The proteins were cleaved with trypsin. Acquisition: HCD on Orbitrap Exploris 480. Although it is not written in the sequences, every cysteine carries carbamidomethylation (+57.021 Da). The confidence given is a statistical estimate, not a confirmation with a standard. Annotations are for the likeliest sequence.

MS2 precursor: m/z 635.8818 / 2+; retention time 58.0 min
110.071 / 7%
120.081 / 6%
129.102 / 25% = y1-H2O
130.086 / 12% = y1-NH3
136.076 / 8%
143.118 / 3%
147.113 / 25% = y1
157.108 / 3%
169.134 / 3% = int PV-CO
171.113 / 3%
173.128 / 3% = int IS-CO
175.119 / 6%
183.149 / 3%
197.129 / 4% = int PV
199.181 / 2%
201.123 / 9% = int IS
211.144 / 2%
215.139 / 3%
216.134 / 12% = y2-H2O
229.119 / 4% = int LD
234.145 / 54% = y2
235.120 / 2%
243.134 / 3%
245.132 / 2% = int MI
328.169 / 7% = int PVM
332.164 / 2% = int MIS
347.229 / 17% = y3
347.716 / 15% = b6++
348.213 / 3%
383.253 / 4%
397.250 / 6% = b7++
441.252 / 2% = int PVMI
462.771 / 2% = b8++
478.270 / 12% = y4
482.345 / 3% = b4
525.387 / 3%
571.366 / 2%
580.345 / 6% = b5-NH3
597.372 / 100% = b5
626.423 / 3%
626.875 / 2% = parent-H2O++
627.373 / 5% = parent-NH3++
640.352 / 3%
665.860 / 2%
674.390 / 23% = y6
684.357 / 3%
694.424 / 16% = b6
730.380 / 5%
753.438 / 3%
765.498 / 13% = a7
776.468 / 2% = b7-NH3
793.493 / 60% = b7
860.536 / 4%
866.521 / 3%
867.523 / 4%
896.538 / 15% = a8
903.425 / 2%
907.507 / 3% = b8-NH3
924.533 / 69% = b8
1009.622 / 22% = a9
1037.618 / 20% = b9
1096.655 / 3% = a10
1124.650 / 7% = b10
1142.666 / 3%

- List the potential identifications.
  {"RIVLDPVMISK": 0.99}

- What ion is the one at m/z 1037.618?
  The signal at m/z 1037.618 is annotated b9: the first 9 residues (RIVLDPVMI), charge 1+.

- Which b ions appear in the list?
  b4, b5, b6, b7, b8, b9 and b10.

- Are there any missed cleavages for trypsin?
  Missed cleavage count: 1; located after R1.